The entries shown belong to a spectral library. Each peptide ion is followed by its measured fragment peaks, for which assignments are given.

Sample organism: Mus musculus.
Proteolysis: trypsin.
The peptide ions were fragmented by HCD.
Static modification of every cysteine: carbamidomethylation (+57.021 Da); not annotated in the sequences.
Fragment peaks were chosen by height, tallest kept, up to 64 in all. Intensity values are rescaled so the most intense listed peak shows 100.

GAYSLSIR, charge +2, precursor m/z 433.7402
(70.066, 13)
(72.081, 10)
(74.061, 3)
(84.045, 5)
(84.081, 10)
(86.097, 45) <imm(L/I)>
(98.984, 9)
(101.071, 15) <a2>
(102.055, 4)
(110.071, 7)
(120.081, 14)
(123.117, 12)
(128.107, 7)
(129.066, 9) <b2>
(129.102, 10)
(130.086, 5)
(136.076, 100) <imm(Y)>
(143.094, 9)
(143.118, 16)
(147.113, 7)
(156.077, 3)
(158.093, 3) <y1-NH3>
(159.092, 3)
(169.133, 18)
(171.112, 3)
(173.128, 7) <int(SL-CO)>
(175.119, 18) <y1>
(184.133, 4)
(187.144, 5)
(197.128, 9)
(199.181, 3)
(201.123, 8) <int(SL)>
(202.107, 15)
(207.113, 4)
(208.952, 2)
(210.950, 2)
(215.139, 2)
(216.971, 5)
(221.127, 4)
(223.108, 7) <int(YS-CO)>
(234.650, 2)
(235.150, 3)
(243.650, 3)
(246.133, 4)
(249.159, 12)
(251.103, 5) <int(YS)>
(265.160, 3)
(272.171, 3)
(284.185, 4)
(288.202, 4) <y2>
(292.129, 3) <b3>
(312.715, 2)
(332.865, 3)
(366.229, 3)
(375.235, 13) <y3>
(384.735, 2)
(468.293, 14)
(485.280, 3)
(488.319, 12) <y4>
(489.253, 3)
(575.350, 22) <y5>
(590.302, 8)
(665.415, 3)
(738.415, 6) <y6>
Match confidence: very high, 99%

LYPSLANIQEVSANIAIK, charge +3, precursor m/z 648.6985
(136.076, 28) <imm(Y)>
(141.103, 6)
(147.113, 6) <y1>
(169.097, 9)
(173.128, 6)
(175.119, 11)
(178.061, 6)
(185.093, 6)
(195.088, 14)
(197.129, 5)
(201.123, 9)
(215.139, 9)
(225.124, 10)
(228.135, 5)
(243.133, 9)
(249.160, 34) <a2>
(258.108, 6)
(260.196, 5) <y2>
(277.154, 9) <b2>
(280.164, 6) <int(PSL-H2O)>
(282.180, 6)
(294.145, 10)
(298.176, 6) <int(PSL)>
(299.172, 6) <int(LAN)>
(302.820, 5)
(311.171, 6)
(312.154, 23)
(329.181, 6)
(331.233, 8) <y3>
(369.214, 8) <int(PSLA)>
(370.206, 4) <int(ANIA)>
(383.223, 5)
(411.223, 16)
(457.240, 5)
(466.231, 8)
(483.257, 16) <int(PSLAN)>
(497.261, 10)
(546.301, 33)
(558.360, 6) <y5>
(568.288, 15)
(579.317, 5)
(583.802, 5)
(595.837, 7)
(596.341, 13) <int(PSLANI)>
(626.316, 12)
(629.396, 9) <y6>
(644.324, 7)
(681.380, 17)
(716.430, 38) <y7>
(724.400, 5)
(739.397, 8)
(742.373, 4) <b7-NH3>
(810.421, 19)
(815.500, 16) <y8>
(836.414, 5)
(853.443, 7)
(923.505, 14)
(944.541, 19) <y9>
(994.545, 11)
(1055.578, 6) <y10-NH3>
(1072.597, 10) <y10>
(1074.568, 6)
(1091.595, 100)
(1190.660, 16)
Match confidence: very high, 99%

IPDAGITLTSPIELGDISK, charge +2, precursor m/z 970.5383
(136.076, 39)
(143.118, 16)
(147.113, 34) <y1>
(169.134, 22)
(173.129, 17) <int(IS-CO)>
(175.119, 47)
(183.149, 29) <a2>
(185.093, 14) <int(SP)>
(197.129, 20) <int(IT-H2O)>
(201.122, 31) <int(IS)>
(211.144, 29) <b2>
(213.087, 44) <int(PD)>
(215.140, 23) <int(IT)>
(223.108, 35)
(225.124, 16)
(234.145, 36) <y2>
(242.150, 30) <int(AGI)>
(244.165, 16)
(284.125, 47) <int(PDA)>
(286.140, 14) <int(TSP)>
(302.821, 24)
(326.171, 27) <b3>
(341.145, 51) <int(PDAG)>
(347.230, 21) <y3>
(369.215, 14) <a4>
(397.208, 18) <b4>
(426.235, 57) <a5>
(454.230, 96) <b5>
(519.279, 41) <y5>
(537.271, 23)
(539.320, 65) <a6>
(555.281, 19) <int(PDAGIT)>
(567.313, 49) <b6>
(625.319, 16) <int(PIELGD)>
(632.358, 29) <y6>
(650.352, 38) <b7-H2O>
(668.362, 39) <b7>
(677.351, 18)
(761.409, 23) <y7>
(763.427, 16) <b8-H2O>
(781.441, 18) <b8>
(787.407, 21)
(799.464, 26)
(900.515, 38)
(913.994, 29) <y18^2+>
(952.513, 18)
(953.477, 19)
(961.509, 24)
(961.970, 26)
(962.487, 18)
(1058.572, 66) <y10>
(1114.544, 17)
(1141.615, 16) <y11-H2O>
(1159.620, 93) <y11>
(1208.613, 14)
(1272.702, 48) <y12>
(1353.707, 75)
(1373.747, 100) <y13>
(1375.737, 20)
(1486.825, 14) <y14>
(1500.766, 20)
(1543.876, 30) <y15>
(1544.844, 23)
(1729.908, 16) <y17>
Match confidence: high, 90%